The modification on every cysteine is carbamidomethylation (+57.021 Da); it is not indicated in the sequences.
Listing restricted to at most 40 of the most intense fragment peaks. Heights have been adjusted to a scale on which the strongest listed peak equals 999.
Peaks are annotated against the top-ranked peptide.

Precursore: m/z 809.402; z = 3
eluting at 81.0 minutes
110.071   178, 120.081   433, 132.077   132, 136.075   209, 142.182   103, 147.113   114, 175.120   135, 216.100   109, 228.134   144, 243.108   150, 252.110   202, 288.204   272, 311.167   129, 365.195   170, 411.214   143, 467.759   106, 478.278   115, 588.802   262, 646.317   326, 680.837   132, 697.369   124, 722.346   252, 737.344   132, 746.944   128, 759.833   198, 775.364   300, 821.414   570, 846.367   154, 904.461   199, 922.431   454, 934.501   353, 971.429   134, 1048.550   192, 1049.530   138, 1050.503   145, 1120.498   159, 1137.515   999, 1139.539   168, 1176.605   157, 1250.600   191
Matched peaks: 110.07 imm. H, 120.08 imm. F, 175.12 y1, 216.10 internal SQ, 228.13 internal LN, 243.11 internal NQ, 252.11 b2, 288.20 y2, 365.20 b3, 411.21 b7(2+), 467.76 b8(2+), 478.28 b4, 588.80 b10(2+), 646.32 y5, 680.84 y11-18(2+), 722.35 b6, 775.36 y6, 821.41 b7, 922.43 y7, 934.50 b8, 1048.55 b9, 1050.50 y8, 1120.50 y9-17, 1137.52 y9, 1176.61 b10, 1250.60 y10
Peptide: NHLIEDVLNQLSQFENEDLR
Conf.: 99%
Next best: -
Molecular formula: C104H164N30O37; Theoretical neutral mass: 2425.1874 Da; Intensity explained: 76%; Backbone bonds with an ion: 15 of 19; Protein match: E3 ISG15--protein ligase HERC5 (HERC5, Q9UII4); Precursor neutral mass: 2425.184 Da; Order taken from the database: N1-H2, E5-D6, N16-D18

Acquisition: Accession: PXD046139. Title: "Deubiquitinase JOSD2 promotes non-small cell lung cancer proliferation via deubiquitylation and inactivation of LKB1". Source species: Homo sapiens. Sample conditions: material: cell lysate affinity pull-down. The enzyme used for digestion was trypsin. Instrument: Q Exactive Plus, HCD.